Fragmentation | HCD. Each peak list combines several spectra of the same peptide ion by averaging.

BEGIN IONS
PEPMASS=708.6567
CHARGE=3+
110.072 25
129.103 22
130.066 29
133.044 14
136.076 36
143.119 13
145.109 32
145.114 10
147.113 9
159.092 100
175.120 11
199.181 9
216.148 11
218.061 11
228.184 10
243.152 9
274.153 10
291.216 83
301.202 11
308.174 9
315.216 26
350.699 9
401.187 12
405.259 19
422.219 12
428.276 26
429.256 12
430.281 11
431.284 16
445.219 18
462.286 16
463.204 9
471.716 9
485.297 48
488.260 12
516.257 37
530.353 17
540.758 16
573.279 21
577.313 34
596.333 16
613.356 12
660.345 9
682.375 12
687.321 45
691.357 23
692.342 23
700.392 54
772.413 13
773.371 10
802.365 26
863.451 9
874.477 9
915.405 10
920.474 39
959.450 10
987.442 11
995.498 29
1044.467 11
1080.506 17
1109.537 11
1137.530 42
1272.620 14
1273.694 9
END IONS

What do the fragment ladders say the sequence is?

In neutral form, the 3+ precursor at m/z 708.6567 has a mass of 2122.948 Da.

Reading from the C-terminal end, the y series starts at water plus a proton (19.018):
y1 291.216: +272.198 = K(+144.10)
y2 428.276: +137.060 = H
y3 485.297: +57.021 = G
y4 613.356: +128.059 = Q
y5 700.392: +87.036 = S
y6 863.451: +163.059 = Y
y7 920.474: +57.023 = G
y 1080.506: +160.032 = perhaps C + G (order unknown)
y 1137.530: +57.024 = G
Subtract the last y ion from the whole peptide (MH+): 986.43 = an unresolved gap

Start at 1.007 (a proton) and follow the b series from the N-terminus:
b1 274.153: +273.146 = E with the terminal +144.10
b 445.219: +171.066 = perhaps G + N (order unknown)
b 516.257: +71.038 = A
b 573.279: +57.022 = G
b 687.321: +114.042 = N
b 987.442: +300.121 = perhaps H + Y, or N + W (order unknown)
b 1044.467: +57.025 = G

The steps fix (+144.10)-E<171.066>AGN<300.121>G<160.032>GYSQGHK(+144.10), where a mass stands for residues that they leave open.

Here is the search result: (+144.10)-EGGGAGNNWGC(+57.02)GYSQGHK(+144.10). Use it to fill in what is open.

171.066: GGG, 171.064 by calculation
300.121: NW, 300.122 by calculation
160.032: C(+57.02), 160.031 by calculation
Calculated mass 2122.948 Da; observed 2122.948 Da.

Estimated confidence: 0.99
Peak assignments: 110.072: imm H | 133.044: imm C(cam) | 136.076: imm Y | 145.109: whole tag | 159.092: imm W | 218.061: internal GC(+57.02) | 243.152: y3 2+ | 274.153: b1 | 291.216: y1 | 350.699: y5 2+ | 428.276: y2 | 445.219: b4 | 485.297: y3 | 488.260: a5 | 516.257: b5 | 540.758: y8 2+ | 573.279: b6 | 596.333: y4-NH3 | 613.356: y4 | 682.375: y5-H2O | 687.321: b7 | 700.392: y5 | 863.451: y6 | 920.474: y7 | 959.450: a9 | 987.442: b9 | 1044.467: b10 | 1080.506: y8 | 1137.530: y9